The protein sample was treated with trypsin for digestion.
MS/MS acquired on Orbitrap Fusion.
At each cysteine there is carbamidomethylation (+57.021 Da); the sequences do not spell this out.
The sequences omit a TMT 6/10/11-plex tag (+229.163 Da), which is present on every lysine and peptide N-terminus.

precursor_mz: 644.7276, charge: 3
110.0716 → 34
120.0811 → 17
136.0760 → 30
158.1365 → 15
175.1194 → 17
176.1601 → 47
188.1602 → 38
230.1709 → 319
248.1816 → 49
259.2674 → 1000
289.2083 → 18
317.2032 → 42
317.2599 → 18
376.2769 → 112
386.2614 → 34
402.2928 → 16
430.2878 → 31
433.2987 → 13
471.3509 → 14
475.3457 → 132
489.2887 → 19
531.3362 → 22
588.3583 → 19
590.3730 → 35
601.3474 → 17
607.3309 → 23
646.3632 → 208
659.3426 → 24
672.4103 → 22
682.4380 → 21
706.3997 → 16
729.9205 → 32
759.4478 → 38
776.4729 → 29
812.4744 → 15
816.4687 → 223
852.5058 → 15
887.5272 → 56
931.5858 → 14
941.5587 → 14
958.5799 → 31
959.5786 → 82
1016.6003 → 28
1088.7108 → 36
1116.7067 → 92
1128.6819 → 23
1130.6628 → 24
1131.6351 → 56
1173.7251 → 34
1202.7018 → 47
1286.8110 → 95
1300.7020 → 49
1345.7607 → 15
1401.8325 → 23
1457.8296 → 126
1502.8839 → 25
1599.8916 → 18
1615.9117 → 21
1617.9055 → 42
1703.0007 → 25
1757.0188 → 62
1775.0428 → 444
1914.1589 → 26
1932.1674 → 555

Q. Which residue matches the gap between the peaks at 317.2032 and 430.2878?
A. The distance between the peaks is 113.0846, which fits the residue mass of leucine or isoleucine (L/I), 113.0841.

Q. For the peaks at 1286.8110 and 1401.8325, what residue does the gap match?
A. The observed gap, 115.0215, agrees with the residue mass of aspartate (D), 115.0269.

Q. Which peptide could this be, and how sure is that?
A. SLTDIKPEDVK
ID confidence: 0.99
Close rivals: none

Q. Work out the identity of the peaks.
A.
* 230.1709 = intact tag
* 289.2083 = a1+
* 317.2032 = b1+
* 376.2769 = y1+
* 402.2928 = a2+
* 430.2878 = b2+
* 475.3457 = y2+
* 531.3362 = b3+
* 590.3730 = y3+
* 646.3632 = b4+
* 759.4478 = b5+
* 816.4687 = y5+
* 1088.7108 = a6+
* 1116.7067 = b6+
* 1173.7251 = y6+
* 1286.8110 = y7+
* 1401.8325 = y8+
* 1457.8296 = b9+
* 1502.8839 = y9+
* 1932.1674 = parent+

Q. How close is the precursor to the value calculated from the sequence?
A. The theoretical m/z is 644.7255, which gives an error of +3.2 ppm.

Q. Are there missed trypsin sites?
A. The peptide contains none.